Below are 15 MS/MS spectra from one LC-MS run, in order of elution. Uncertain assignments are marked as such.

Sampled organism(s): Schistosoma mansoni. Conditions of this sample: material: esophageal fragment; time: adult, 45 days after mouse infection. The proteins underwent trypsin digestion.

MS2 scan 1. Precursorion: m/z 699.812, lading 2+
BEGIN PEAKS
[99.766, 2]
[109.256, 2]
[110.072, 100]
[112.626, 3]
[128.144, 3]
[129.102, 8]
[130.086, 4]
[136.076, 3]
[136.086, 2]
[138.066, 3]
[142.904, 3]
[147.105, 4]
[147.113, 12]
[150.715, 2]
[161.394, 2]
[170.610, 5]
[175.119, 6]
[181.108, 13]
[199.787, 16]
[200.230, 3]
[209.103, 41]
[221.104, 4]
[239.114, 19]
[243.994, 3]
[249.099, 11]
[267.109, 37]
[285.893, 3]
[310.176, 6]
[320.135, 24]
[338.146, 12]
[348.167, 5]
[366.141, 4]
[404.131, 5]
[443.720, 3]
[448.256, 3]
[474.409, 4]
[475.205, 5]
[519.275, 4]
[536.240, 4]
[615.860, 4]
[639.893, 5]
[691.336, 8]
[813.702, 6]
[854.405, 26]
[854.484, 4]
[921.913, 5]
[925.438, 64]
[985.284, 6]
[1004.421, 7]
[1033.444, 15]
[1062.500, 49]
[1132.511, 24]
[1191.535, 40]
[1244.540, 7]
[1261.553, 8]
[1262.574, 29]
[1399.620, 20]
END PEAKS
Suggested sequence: HAEFSNTGHQDR (confidence 0.90)
Order taken from the database: F4-D11
Ion assignments: 110.072 imm H, 175.119 y1, 181.108 a2, 209.103 b2, 320.135 b3-H2O, 338.146 b3, 348.167 y6-H2O^2+, 1244.540 y11-NH3, 1261.553 y11

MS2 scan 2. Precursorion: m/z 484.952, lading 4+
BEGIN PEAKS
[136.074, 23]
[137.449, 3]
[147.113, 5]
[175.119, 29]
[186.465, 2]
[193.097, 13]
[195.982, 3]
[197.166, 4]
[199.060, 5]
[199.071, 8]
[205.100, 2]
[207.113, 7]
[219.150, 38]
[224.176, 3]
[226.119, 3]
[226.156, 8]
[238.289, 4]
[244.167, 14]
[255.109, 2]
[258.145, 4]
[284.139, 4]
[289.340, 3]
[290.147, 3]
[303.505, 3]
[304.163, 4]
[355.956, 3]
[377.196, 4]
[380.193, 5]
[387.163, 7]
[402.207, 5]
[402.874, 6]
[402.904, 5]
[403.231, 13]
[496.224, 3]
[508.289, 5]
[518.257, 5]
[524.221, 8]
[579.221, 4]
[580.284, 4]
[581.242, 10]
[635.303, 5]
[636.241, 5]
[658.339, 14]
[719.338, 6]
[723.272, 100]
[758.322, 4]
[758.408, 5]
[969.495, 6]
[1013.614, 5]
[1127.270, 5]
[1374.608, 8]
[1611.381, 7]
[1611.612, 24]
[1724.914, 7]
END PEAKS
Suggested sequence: DRDHGYDC[+57.0215]DERDVER (confidence 0.99)
Order taken from the database: D1-D3, Y6-D9, E10-R11
Ion assignments: 136.074 imm Y, 175.119 y1, 255.109 b2-NH3, 304.163 y2, 387.163 b3, 402.207 y6^2+, 403.231 y3, 496.224 a4, 518.257 y4, 524.221 b4, 581.242 b5

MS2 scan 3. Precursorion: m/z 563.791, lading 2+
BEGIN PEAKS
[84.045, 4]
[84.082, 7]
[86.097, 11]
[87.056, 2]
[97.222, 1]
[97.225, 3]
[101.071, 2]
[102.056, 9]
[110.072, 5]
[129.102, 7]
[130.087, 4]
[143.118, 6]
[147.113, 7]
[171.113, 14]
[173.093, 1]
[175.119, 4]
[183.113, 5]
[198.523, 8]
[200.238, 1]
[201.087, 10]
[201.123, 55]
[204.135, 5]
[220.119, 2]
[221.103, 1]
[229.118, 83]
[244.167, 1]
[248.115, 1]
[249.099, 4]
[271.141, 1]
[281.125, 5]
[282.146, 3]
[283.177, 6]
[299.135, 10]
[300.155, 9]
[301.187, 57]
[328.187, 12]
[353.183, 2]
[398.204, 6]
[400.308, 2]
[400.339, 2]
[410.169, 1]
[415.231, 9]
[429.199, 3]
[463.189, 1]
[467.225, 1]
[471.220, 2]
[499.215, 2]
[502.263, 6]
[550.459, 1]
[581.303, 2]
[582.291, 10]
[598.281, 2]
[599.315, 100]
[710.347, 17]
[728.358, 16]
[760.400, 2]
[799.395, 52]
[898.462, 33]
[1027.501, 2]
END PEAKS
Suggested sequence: VEVAEPSNPGK (confidence 0.99)
Order taken from the database: none
Ion assignments: 84.045 imm E-H2O, 84.082 imm K-NH3, 87.056 imm N, 102.056 imm E, 129.102 y1-H2O, 130.087 y1-NH3, 143.118 internal-VA-CO, 147.113 y1, 171.113 internal-VA, 173.093 internal-AE-CO, 201.087 internal-AE, 201.123 a2, 204.135 y2, 229.118 b2, 281.125 internal-PSN-H2O, 282.146 internal-EVA-H2O, 283.177 y3-H2O, 299.135 internal-PSN, 300.155 internal-EVA, 301.187 y3, 328.187 b3, 398.204 y4-NH3, 415.231 y4, 429.199 internal-EVAE, 502.263 y5, 581.303 y6-H2O, 582.291 y6-NH3, 599.315 y6, 710.347 y7-H2O, 728.358 y7, 799.395 y8, 898.462 y9, 1027.501 y10

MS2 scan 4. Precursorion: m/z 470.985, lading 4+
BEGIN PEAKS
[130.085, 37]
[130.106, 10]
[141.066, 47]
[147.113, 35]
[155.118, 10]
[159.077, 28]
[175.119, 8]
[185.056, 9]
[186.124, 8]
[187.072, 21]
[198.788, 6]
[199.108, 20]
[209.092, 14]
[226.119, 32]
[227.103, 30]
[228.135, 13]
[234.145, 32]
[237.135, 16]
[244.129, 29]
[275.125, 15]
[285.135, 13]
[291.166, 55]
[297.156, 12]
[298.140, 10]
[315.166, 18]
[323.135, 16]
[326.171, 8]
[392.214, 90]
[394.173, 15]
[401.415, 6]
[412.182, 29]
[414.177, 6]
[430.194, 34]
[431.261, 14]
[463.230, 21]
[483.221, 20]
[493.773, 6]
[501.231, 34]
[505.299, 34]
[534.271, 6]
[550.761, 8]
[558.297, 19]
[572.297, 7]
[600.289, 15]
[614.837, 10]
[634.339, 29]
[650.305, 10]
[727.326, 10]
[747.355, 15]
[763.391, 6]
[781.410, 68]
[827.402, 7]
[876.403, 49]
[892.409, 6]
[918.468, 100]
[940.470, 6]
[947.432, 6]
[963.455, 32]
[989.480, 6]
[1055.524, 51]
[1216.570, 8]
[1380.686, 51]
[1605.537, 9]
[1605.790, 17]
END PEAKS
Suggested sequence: ADDKAPEVHHFEITGSK (confidence 0.99)
Order taken from the database: A1-D2, D3-K4, P6-E7
Ion assignments: 130.085 y1-NH3, 147.113 y1, 159.077 a2, 187.072 b2, 199.108 internal-PE-CO, 209.092 internal-PE-H2O, 227.103 internal-PE, 234.145 y2, 237.135 internal-VH, 244.129 internal-DK, 275.125 internal-HH, 285.135 internal-HF, 291.166 y3, 298.140 internal-APE, 315.166 internal-DKA, 326.171 internal-PEV, 392.214 y4, 412.182 b4-H2O, 414.177 internal-HFE, 430.194 b4, 463.230 internal-PEVH, 483.221 b5-H2O, 501.231 b5, 505.299 y5, 550.761 b10^2+, 600.289 internal-PEVHH, 634.339 y6, 727.326 b7, 747.355 internal-PEVHHF, 781.410 y7, 918.468 y8, 963.455 b9, 1055.524 y9, 1380.686 y12

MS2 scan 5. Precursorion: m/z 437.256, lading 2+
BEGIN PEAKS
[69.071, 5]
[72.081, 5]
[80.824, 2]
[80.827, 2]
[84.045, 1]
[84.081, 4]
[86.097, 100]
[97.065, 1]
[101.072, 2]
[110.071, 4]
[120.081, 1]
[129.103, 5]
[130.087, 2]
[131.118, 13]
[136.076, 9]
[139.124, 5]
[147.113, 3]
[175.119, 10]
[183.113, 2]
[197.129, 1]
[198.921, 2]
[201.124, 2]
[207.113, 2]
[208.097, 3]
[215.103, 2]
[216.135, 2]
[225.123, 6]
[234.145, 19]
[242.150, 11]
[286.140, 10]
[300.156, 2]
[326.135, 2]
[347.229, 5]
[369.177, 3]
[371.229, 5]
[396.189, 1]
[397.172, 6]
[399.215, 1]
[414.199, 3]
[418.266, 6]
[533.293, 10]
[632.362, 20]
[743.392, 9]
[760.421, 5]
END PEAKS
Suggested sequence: IQVDAISK (confidence 0.99)
Order taken from the database: none
Ion assignments: 72.081 imm V, 84.045 imm Q-NH3, 84.081 imm K-NH3, 86.097 imm L/I, 101.072 imm Q, 129.103 y1-H2O, 130.087 y1-NH3, 147.113 y1, 201.124 y4-NH3^2+, 215.103 internal-VD, 216.135 y2-H2O, 225.123 b2-NH3, 234.145 y2, 242.150 b2, 286.140 internal-VDA, 300.156 internal-DAI, 347.229 y3, 414.199 internal-QVDA, 418.266 y4, 533.293 y5, 632.362 y6, 743.392 y7-NH3, 760.421 y7

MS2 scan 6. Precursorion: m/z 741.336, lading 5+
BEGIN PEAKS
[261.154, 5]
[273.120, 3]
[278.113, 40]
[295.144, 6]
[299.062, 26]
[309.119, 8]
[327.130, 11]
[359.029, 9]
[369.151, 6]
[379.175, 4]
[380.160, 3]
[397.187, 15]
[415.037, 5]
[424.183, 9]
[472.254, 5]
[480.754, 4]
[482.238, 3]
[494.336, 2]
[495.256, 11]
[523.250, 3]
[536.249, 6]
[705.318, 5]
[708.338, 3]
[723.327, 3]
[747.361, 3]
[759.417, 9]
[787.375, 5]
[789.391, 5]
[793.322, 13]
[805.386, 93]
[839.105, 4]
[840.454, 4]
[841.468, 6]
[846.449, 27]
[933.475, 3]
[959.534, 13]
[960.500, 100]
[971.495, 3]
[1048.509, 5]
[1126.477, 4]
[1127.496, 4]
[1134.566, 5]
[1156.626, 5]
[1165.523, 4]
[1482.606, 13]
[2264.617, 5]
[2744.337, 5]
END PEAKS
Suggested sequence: GYGFGGGSGALNMDTGTHVGNKETEMSNKPTAGAM[+15.9949]GGK (confidence 0.60); else something unlisted (confidence 0.40)
Ion assignments: 261.154 y3, 273.120 internal-GSGA, 278.113 b3, 472.254 y6-CH4SO, 536.249 y6, 708.338 y8, 787.375 y9-H2O, 793.322 b10-H2O, 805.386 y9, 933.475 y10, 1134.566 y12

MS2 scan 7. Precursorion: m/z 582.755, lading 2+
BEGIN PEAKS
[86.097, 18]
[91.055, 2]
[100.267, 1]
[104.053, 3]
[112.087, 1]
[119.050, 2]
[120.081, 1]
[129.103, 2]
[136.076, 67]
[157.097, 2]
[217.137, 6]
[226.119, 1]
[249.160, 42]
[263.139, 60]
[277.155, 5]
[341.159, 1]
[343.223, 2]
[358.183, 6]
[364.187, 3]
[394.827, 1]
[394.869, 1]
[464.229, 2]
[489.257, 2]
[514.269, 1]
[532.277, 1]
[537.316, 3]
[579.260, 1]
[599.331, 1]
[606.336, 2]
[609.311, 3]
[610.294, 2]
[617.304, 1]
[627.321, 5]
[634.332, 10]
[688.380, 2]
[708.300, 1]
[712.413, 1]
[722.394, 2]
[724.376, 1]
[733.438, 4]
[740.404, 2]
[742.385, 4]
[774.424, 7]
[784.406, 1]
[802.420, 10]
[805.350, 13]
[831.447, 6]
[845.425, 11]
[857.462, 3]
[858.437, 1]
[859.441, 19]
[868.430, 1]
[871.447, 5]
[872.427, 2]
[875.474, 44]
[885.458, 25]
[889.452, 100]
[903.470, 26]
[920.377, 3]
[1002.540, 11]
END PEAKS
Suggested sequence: MLDPEDMASR (confidence 0.90)
Order taken from the database: M1-L2, M7-R10
Ion assignments: 86.097 imm L/I, 104.053 imm M, 112.087 imm R-NH3, 217.137 a2, 464.229 y4, 579.260 y5, 708.300 y6, 805.350 y7, 920.377 y8
Probable co-eluting peptide: YLSNRPATPF [z=2] - 263.139 y2, 277.155 b2, 364.187 b3, 532.277 y5, 634.332 b5, 688.380 y6, 802.420 b7, 889.452 y8, 903.470 b8, 1002.540 y9

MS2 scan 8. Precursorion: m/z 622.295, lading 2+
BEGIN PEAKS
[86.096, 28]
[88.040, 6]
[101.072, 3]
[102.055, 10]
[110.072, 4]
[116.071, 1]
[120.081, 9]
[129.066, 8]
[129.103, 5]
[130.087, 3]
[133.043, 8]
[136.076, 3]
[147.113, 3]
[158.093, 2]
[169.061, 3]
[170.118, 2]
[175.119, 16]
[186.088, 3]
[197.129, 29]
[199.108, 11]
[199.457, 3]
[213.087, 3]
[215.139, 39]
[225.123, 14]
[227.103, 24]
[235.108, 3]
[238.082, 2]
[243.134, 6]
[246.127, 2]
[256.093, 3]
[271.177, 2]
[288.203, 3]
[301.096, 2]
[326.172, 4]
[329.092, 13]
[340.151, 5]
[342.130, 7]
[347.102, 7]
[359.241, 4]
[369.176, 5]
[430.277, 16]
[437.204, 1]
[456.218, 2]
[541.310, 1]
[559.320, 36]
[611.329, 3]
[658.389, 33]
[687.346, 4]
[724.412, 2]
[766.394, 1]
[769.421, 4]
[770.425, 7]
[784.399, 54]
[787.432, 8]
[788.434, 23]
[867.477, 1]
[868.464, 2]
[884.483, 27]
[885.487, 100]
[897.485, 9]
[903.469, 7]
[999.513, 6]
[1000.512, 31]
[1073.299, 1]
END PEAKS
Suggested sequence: EGC[+57.0215]LPTTYFR (confidence 0.90)
Order taken from the database: E1-C3, T6-F9
Ion assignments: 86.096 imm L/I, 102.055 a1, 120.081 imm F, 133.043 imm C(cam), 136.076 imm Y, 158.093 y1-NH3, 169.061 b2-H2O, 175.119 y1, 329.092 b3-H2O, 347.102 b3, 687.346 y5, 766.394 y6-H2O, 784.399 y6, 897.485 y7

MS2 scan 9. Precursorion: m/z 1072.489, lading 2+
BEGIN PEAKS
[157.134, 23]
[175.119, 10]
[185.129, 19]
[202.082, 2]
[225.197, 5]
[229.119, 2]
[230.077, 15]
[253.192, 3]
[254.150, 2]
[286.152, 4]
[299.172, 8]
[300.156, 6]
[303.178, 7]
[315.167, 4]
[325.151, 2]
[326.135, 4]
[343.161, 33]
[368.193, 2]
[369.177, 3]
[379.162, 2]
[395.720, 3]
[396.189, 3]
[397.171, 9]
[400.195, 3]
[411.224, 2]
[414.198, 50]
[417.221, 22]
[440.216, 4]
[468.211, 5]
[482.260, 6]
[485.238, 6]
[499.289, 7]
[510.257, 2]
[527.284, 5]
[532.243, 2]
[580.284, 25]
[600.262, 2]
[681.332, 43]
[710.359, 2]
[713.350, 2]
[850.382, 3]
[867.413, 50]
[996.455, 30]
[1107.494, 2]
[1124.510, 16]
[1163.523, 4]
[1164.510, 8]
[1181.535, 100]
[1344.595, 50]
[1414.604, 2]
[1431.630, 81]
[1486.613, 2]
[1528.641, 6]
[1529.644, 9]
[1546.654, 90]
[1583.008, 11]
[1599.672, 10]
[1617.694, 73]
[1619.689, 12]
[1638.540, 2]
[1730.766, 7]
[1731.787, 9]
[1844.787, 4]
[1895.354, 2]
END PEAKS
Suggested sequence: AINDLADSYGQEWTYNQR (confidence 0.99)
Order taken from the database: A1-I2
Ion assignments: 157.134 a2, 175.119 y1, 185.129 b2, 202.082 internal-ND-CO, 229.119 internal-DL, 230.077 internal-ND, 286.152 y2-NH3, 299.172 b3, 300.156 internal-DLA, 303.178 y2, 343.161 internal-IND, 379.162 internal-TYN, 396.189 b4-H2O, 397.171 b4-NH3, 400.195 y3-NH3, 414.198 b4, 417.221 y3, 499.289 a5, 510.257 b5-NH3, 527.284 b5, 580.284 y4, 681.332 y5, 713.350 b7, 850.382 y6-NH3, 867.413 y6, 996.455 y7, 1107.494 y8-NH3, 1124.510 y8, 1163.523 y9-H2O, 1164.510 y9-NH3, 1181.535 y9, 1344.595 y10, 1414.604 y11-NH3, 1431.630 y11, 1528.641 y12-H2O, 1529.644 y12-H2O isotope, 1546.654 y12, 1599.672 y13-H2O, 1617.694 y13, 1730.766 y14

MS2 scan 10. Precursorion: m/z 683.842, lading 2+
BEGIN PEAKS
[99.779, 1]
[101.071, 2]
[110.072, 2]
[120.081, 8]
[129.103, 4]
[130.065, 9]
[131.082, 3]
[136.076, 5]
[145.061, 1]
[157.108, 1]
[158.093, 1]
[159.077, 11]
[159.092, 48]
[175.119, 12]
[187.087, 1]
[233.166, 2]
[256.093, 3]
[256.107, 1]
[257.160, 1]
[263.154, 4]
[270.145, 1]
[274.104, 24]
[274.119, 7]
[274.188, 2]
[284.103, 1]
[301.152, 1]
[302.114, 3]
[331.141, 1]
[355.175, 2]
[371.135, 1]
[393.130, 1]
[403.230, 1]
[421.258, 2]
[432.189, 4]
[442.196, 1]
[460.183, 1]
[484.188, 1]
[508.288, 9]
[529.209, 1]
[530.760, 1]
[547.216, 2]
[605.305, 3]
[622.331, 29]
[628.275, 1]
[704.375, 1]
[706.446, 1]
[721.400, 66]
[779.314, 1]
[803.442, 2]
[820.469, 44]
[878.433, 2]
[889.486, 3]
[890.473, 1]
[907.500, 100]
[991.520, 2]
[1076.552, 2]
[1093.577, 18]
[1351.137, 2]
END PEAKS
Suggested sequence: TGDWSVVNSFVR (confidence 0.99)
Order taken from the database: T1-G2
Ion assignments: 120.081 imm F, 131.082 a2, 157.108 y1-H2O, 158.093 y1-NH3, 159.077 b2, 159.092 imm W, 175.119 y1, 256.093 b3-H2O, 256.107 internal-WS-H2O, 257.160 y2-NH3, 274.104 b3, 274.119 internal-WS, 274.188 y2, 301.152 internal-VNS, 302.114 internal-DW, 421.258 y3, 432.189 a4, 460.183 b4, 508.288 y4, 529.209 b5-H2O, 547.216 b5, 605.305 y5-NH3, 622.331 y5, 628.275 b6-H2O, 704.375 y6-NH3, 721.400 y6, 803.442 y7-NH3, 820.469 y7, 889.486 y8-H2O, 890.473 y8-NH3, 907.500 y8, 1076.552 y9-NH3, 1093.577 y9

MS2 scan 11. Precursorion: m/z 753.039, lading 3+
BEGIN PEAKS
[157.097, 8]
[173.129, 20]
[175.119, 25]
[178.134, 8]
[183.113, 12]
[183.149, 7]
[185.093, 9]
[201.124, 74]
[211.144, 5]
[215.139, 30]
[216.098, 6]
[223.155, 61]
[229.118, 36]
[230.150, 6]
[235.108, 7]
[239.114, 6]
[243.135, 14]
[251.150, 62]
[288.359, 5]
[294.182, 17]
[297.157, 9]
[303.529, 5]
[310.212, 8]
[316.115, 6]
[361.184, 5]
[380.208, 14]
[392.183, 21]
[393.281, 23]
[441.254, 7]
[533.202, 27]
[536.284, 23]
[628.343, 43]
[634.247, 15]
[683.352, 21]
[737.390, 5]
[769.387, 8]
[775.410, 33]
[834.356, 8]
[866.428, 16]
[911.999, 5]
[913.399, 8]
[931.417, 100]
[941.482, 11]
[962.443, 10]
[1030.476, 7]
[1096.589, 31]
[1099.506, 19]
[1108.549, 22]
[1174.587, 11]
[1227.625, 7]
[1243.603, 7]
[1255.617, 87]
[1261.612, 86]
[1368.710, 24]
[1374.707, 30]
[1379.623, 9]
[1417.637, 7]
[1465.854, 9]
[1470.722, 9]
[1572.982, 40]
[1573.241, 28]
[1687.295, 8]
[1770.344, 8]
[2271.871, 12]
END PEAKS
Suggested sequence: LEDAETKPIVMVPSITHFDD (confidence 0.90)
Order taken from the database: L1-E2, D3-K7, P8-V10, S14-I15, H17-D20
Ion assignments: 215.139 a2, 243.135 b2, 310.212 internal-PIV, 316.115 internal-EDA, 441.254 internal-PIVM, 533.202 y4, 536.284 internal-PSITH, 634.247 y5, 683.352 internal-PSITHF, 769.387 b7-H2O, 834.356 y7, 866.428 b8-H2O, 913.399 y8-H2O, 931.417 y8, 941.482 y17-H2O^2+, 1030.476 y9, 1096.589 b10, 1227.625 b11, 1470.722 y13

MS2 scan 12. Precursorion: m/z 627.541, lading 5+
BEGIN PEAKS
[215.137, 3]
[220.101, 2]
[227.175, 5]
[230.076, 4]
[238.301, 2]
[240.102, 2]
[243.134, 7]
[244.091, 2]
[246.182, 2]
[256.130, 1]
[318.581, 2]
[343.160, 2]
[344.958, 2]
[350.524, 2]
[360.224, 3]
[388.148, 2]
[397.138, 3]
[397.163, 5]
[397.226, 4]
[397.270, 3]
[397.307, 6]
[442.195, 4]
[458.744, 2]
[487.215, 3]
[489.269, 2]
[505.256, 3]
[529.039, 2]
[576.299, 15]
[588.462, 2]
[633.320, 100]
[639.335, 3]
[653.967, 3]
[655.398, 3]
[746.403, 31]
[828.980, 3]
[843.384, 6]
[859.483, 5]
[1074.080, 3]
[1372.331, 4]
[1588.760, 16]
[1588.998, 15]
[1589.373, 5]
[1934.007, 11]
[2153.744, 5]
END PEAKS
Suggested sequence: VLDEDRDGKIELNHVLSVIELLGSENVK (confidence 0.90)
Order taken from the database: V1-D7, G8-S17, V18-E20, V27-K28
Ion assignments: 215.137 internal-IE-CO, 227.175 internal-LL, 243.134 internal-IE, 244.091 internal-EN, 246.182 y2, 343.160 internal-ENV, 360.224 y3, 388.148 internal-GSEN, 442.195 b8-NH3^2+, 489.269 y4, 576.299 y5, 633.320 y6, 746.403 y7, 843.384 b7, 859.483 y8, 1934.007 b17

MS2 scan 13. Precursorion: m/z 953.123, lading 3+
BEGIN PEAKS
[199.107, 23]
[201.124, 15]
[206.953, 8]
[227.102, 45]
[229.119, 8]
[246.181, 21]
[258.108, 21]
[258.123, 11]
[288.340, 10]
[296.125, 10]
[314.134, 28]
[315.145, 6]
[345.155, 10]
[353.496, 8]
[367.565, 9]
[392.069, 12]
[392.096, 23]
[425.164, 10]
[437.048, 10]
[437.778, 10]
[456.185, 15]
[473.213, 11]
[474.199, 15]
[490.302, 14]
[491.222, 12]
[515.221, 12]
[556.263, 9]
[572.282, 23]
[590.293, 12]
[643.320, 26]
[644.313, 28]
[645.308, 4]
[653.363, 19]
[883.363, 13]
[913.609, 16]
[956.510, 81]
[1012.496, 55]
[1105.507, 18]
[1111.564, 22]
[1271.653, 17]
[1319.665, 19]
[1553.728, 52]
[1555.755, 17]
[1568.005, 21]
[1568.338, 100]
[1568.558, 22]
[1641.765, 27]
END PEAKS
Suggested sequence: QNFTVAWQELSPESEVEETYMLVK (confidence 0.90)
Order taken from the database: Q1-T4, A6-S11, P12-E15, E17-T19, M21-L22, V23-K24
Ion assignments: 246.181 y2, 314.134 internal-SPE, 473.213 b4-H2O, 474.199 b4-NH3, 490.302 y4, 491.222 b4, 515.221 internal-AWQE, 572.282 b5-H2O, 590.293 b5, 643.320 b6-H2O, 653.363 y5, 1012.496 y8, 1111.564 y9, 1553.728 y13

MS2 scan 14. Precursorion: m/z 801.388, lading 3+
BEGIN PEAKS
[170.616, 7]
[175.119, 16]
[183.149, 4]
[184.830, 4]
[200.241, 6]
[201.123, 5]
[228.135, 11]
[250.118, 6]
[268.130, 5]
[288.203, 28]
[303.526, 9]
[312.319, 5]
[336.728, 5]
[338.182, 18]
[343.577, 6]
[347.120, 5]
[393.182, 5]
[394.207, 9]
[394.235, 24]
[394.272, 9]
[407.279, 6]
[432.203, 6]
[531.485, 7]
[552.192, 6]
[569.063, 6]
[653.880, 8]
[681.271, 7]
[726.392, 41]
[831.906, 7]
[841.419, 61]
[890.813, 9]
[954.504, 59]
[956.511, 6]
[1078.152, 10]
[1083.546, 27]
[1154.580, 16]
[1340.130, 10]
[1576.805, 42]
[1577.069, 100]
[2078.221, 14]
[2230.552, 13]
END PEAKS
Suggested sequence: GSDSPLSTFPSTAAEIDQFLYR (confidence 0.90)
Order taken from the database: G1-S4, P5-A13, Q18-L20
Ion assignments: 175.119 y1, 338.182 y2, 347.120 b4, 726.392 y5, 841.419 y6, 954.504 y7, 1083.546 y8, 1154.580 y9

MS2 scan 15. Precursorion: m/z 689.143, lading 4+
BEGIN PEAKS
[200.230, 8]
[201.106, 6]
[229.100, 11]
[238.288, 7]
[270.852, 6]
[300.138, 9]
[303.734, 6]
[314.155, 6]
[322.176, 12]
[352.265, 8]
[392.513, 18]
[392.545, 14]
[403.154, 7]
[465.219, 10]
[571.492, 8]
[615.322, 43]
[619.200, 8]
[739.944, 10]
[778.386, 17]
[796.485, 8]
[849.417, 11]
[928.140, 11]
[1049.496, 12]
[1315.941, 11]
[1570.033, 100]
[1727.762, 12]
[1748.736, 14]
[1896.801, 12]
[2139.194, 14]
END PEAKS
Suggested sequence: RPLRSVGTALSIAVGLLEAAYPNTGAR (confidence 0.60); else something unlisted (confidence 0.40)
Ion assignments: 615.322 y6, 739.944 b15^2+, 778.386 y7, 796.485 b16^2+, 849.417 y8, 1049.496 y10, 2139.194 b21